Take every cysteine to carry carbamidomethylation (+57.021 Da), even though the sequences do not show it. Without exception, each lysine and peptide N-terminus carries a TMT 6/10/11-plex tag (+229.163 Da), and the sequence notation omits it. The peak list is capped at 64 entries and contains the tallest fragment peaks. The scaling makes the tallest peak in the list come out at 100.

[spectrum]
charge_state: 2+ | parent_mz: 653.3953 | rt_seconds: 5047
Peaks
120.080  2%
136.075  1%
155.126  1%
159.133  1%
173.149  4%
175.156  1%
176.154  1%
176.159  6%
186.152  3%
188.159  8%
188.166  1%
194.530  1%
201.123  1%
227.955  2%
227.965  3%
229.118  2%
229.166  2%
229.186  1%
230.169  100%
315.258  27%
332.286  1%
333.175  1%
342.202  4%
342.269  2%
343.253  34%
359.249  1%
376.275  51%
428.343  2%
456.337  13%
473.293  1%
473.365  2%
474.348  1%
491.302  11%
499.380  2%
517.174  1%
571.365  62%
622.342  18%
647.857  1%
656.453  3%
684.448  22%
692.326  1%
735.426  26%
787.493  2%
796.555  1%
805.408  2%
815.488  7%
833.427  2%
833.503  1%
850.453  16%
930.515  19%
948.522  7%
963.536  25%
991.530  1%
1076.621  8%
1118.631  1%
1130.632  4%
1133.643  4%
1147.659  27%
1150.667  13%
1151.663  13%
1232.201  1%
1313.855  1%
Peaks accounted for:
- 376.275: y1+ +K
- 491.302: y2+ +D
- 622.342: y3+ +M
- 735.426: y4+ +L
- 850.453: y5+ +D
- 963.536: y6+ +L
- 343.253: b1+ +I
- 456.337: b2+ +L
- 571.365: b3+ +D
- 684.448: b4+ +L
- 815.488: b5+ +M
- 930.515: b6+ +D
- 359.249: y1-NH3+
- 473.293: y2-H2O+
- 833.427: y5-NH3+
- 315.258: a1+
- 428.343: a2+
- 656.453: a4+
- 787.493: a5+
- 201.123: int(LD-CO)
- 229.118: int(LD)
- 342.202: int(LDL)
- 230.169: intact tag
Proposed sequence: ILDLMDK (99%)
PTMs: only the fixed ones
Elemental formula: C53[13C]8H106N10[15N]2O16S
Monoisotopic mass: 1304.7780 Da
Cleavages seen: 6 of 6
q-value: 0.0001
Protein match: ATP-dependent RNA helicase me31b (me31B, P23128)

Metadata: The analysed material came from Drosophila melanogaster. The study asks how the Cul4-DDB1 substrate receptor BRWD3 controls H3K4 methylation in Drosophila. Anti-HA immunoprecipitates from embryos expressing BRWD3-HA and from Oregon-R control embryos (three biological replicates each) were TMT-labelled, pooled and analysed together to find BRWD3 interactors. Conditions of this sample: material: embryos; time: 18-24 h after egg laying; extract: anti-HA immunoprecipitation; mixed conditions: BRWD3-HA IP and Oregon-R control IP, 3 replicates each. Digestion protease: trypsin. Measured on Orbitrap Fusion (HCD).